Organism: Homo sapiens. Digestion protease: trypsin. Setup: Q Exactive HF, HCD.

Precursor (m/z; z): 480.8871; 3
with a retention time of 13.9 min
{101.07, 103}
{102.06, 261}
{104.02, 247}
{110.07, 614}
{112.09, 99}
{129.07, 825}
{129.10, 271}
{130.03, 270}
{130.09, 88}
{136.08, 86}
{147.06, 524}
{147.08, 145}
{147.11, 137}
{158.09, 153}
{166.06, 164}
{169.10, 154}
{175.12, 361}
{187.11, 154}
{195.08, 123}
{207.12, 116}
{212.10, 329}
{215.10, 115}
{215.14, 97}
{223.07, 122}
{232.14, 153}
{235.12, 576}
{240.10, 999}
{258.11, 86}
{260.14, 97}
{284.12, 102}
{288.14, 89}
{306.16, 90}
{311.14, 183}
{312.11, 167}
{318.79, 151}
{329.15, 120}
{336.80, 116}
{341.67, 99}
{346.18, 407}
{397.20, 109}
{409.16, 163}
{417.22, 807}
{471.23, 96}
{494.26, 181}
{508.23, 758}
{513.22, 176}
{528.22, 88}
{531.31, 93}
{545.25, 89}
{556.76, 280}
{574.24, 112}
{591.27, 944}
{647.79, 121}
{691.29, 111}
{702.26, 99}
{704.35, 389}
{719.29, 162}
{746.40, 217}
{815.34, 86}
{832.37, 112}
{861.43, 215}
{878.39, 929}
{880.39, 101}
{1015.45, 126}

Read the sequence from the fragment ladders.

The precursor ion (m/z 480.8871, charge 3+) has a neutral mass of 1439.639 Da.

y series, read from the C-terminus, starting from water plus a proton (19.018):
y1 175.12: +156.10 = R
y2 232.14: +57.02 = G
y3 346.18: +114.04 = N
y4 417.22: +71.04 = A
y5 591.27: +174.05 = C(+71.04)
y6 704.35: +113.08 = L/I
y7 878.39: +174.04 = C(+71.04)
y8 1015.45: +137.06 = H
MH+ exceeds the last y ion by 425.20, corresponding to a gap (residues unknown)

Combined: [425.20 Da]HC(+71.04)LC(+71.04)ANGR. These steps give only the mass of each gap. L stands for leucine or isoleucine, which have the same mass.

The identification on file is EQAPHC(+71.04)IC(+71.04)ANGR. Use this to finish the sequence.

425.20 Da is EQAP, whose residues add up to 425.191.
Peptide mass: 1439.640 Da (calculated).

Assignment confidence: firm, 99%
Peak annotations:
mz,ion
101.07,Q immonium
102.06,a1
110.07,H immonium
112.09,R-17 immonium
158.09,y1-17
169.10,internal AP
175.12,y1
207.12,internal PH-28
232.14,y2
235.12,internal PH
240.10,b2-18
258.11,b2
306.16,internal APH
311.14,b3-18
329.15,y3-17
346.18,y3
409.16,internal PHC(+71.04)
417.22,y4
508.23,y8^2
545.25,b5-18
556.76,y9^2
574.24,y5-17
591.27,y5
647.79,y11-17^2
704.35,y6
719.29,b6-18
878.39,y7
1015.45,y8